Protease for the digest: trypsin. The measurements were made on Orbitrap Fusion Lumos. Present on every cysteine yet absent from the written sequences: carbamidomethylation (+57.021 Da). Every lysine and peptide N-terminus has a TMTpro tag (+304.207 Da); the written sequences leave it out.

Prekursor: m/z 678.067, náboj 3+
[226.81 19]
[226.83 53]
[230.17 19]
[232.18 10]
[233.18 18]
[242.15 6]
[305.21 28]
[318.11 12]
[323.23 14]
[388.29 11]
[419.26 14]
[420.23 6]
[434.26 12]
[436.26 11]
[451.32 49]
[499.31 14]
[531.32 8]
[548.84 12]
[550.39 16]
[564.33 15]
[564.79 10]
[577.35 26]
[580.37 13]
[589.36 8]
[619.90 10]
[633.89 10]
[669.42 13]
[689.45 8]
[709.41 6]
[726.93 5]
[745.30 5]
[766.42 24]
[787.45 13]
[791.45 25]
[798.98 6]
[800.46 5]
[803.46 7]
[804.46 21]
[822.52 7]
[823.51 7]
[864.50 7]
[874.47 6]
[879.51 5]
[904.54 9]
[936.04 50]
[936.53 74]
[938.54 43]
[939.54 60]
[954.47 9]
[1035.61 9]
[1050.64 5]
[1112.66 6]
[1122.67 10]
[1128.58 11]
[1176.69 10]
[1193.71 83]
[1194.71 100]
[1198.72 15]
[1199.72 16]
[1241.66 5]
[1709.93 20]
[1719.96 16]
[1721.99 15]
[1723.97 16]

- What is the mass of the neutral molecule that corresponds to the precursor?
  2031.179 Da, from (m/z − 1.00728) × 3.

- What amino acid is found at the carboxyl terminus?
  The residue is lysine (K).

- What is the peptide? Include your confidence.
  1. MKEVGLGEEK - firm

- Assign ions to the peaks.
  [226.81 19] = unknown
[226.83 53] = unknown
[230.17 19] = unknown
[232.18 10] = unknown
[233.18 18] = unknown
[242.15 6] = unknown
[305.21 28] = intact tag
[318.11 12] = unknown
[323.23 14] = unknown
[388.29 11] = unknown
[419.26 14] = unknown
[420.23 6] = unknown
[434.26 12] = unknown
[436.26 11] = b1
[451.32 49] = y1
[499.31 14] = b3++
[531.32 8] = unknown
[548.84 12] = b4++
[550.39 16] = unknown
[564.33 15] = unknown
[564.79 10] = unknown
[577.35 26] = b5++
[580.37 13] = y2
[589.36 8] = unknown
[619.90 10] = unknown
[633.89 10] = b6++
[669.42 13] = unknown
[689.45 8] = unknown
[709.41 6] = y3
[726.93 5] = b8++
[745.30 5] = unknown
[766.42 24] = y4
[787.45 13] = unknown
[791.45 25] = b9++
[798.98 6] = y9++
[800.46 5] = unknown
[803.46 7] = unknown
[804.46 21] = unknown
[822.52 7] = unknown
[823.51 7] = unknown
[864.50 7] = unknown
[874.47 6] = unknown
[879.51 5] = y5
[904.54 9] = unknown
[936.04 50] = unknown
[936.53 74] = y6
[938.54 43] = unknown
[939.54 60] = unknown
[954.47 9] = unknown
[1035.61 9] = y7
[1050.64 5] = unknown
[1112.66 6] = unknown
[1122.67 10] = unknown
[1128.58 11] = unknown
[1176.69 10] = unknown
[1193.71 83] = unknown
[1194.71 100] = unknown
[1198.72 15] = unknown
[1199.72 16] = unknown
[1241.66 5] = unknown
[1709.93 20] = unknown
[1719.96 16] = unknown
[1721.99 15] = unknown
[1723.97 16] = unknown

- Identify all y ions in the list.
  y1, y2, y3, y4, y5, y6, y7 and y9.